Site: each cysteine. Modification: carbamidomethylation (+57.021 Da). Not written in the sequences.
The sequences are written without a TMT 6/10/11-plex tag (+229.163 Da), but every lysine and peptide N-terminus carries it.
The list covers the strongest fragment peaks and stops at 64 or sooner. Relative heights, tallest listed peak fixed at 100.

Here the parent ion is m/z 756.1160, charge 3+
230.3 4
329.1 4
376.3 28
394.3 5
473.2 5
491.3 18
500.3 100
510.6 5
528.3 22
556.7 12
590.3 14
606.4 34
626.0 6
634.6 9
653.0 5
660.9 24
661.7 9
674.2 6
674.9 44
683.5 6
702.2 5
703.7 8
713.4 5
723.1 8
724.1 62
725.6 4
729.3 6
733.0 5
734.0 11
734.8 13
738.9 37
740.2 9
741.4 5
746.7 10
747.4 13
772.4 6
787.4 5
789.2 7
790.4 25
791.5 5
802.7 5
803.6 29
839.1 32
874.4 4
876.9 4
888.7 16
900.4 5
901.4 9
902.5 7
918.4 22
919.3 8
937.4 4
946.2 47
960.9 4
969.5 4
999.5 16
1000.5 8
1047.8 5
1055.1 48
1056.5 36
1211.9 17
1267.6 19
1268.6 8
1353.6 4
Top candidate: VTKPDLVHQEAVDK
Posterior probability: 99%
Also possible: none found
Modified residues: only the fixed ones
Error: -1.7 ppm
Bonds covered: 11 of 13
Protein: Microtubule-associated protein 2 (Map2, P20357)
Position in protein: 1120-1133
Organism: Mus musculus
Measured neutral mass: 2265.326 Da
Assigned peaks:
m/z 376.3: y1
m/z 491.3: y2
m/z 590.3: y3
m/z 790.4: y5
m/z 918.4: y6
m/z 528.3: y7(2+)
m/z 1267.6: y9
m/z 634.6: y9(2+)
m/z 740.2: y11(2+)
m/z 969.5: y13(2+)
m/z 329.1: b1
m/z 787.4: b3
m/z 394.3: b3(2+)
m/z 999.5: b5
m/z 500.3: b5(2+)
m/z 556.7: b6(2+)
m/z 1211.9: b7
m/z 606.4: b7(2+)
m/z 674.9: b8(2+)
m/z 738.9: b9(2+)
m/z 803.6: b10(2+)
m/z 839.1: b11(2+)
m/z 888.7: b12(2+)
m/z 946.2: b13(2+)
m/z 473.2: y2-H2O
m/z 772.4: y5-H2O
m/z 900.4: y6-H2O
m/z 901.4: y6-NH3
m/z 791.5: y5 iso1
m/z 1000.5: b5 iso1
m/z 1268.6: y9 iso1

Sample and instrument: Source species: Mus musculus. Conditions of this sample: strain: C57BL/6J background; material: hippocampus; time: postnatal day 20; extract: total proteome (phospho-enrichment flow-through), high-pH reversed-phase fraction; tmt mix: 5 control and 5 Ndr1/2 double knockout hippocampi; fraction: high-pH fraction 4. Proteolysis was carried out with trypsin. Note that the data were acquired on Orbitrap Eclipse with CID fragmentation. Low-resolution MS/MS; allow 0.5 m/z on fragment masses.